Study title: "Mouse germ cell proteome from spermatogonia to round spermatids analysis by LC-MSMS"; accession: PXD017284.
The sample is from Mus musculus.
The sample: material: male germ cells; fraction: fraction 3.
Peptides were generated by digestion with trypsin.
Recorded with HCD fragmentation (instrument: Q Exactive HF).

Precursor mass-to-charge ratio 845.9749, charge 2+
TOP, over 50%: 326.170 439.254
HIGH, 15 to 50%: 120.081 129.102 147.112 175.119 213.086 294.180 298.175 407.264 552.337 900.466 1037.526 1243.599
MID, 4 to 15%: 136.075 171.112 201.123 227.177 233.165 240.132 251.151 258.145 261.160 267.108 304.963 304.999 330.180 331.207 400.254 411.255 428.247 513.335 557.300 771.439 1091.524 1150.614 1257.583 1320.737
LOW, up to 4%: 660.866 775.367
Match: LSGIGILHETLPEVGR (0.99)
Modifications: none | Error: -3.6 ppm | Cleavages seen: 11 of 15
What each peak is: 326.170 -> internal-PEV | 439.254 -> internal-LPEV | 1037.526 -> y_9 | 175.119 -> y_1 | 900.466 -> y_8 | 1150.614 -> y_10 | 557.300 -> y_5 | 258.145 -> b_3 | 771.439 -> y_7 | 428.247 -> b_5 | 400.254 -> a_5 | 331.207 -> y_3 | 201.123 -> b_2 | 240.132 -> b_3-H2O | 1320.737 -> y_12 | 660.866 -> y_12++